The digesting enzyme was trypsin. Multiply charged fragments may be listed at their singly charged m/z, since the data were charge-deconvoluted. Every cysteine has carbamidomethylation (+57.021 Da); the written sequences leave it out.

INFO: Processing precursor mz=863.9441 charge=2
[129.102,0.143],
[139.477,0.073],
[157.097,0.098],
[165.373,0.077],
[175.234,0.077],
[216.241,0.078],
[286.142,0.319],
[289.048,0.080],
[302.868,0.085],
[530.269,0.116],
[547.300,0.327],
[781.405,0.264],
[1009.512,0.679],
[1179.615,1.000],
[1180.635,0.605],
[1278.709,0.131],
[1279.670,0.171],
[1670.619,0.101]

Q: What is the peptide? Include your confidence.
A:
1. GVEYVGIVEYAPFQR (0.99)

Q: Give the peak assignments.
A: 547.300 -> y4, 781.405 -> y6, 1009.512 -> y8, 1179.615 -> y10, 1278.709 -> y11, 157.097 -> b2, 286.142 -> b3, 530.269 -> b5-H2O, 129.102 -> a2

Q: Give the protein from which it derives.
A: Regulator of nonsense transcripts 3B (LOC113502196, A0A7E5WH20, Trichoplusia ni), residues 108 to 122.

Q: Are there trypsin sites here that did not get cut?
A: No missed sites.

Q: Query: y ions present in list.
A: y4, y6, y8, y10 and y11.

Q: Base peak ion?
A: m/z 1179.615 is assigned as y10, that is, the last 10 residues (GIVEYAPFQR), charge 1+.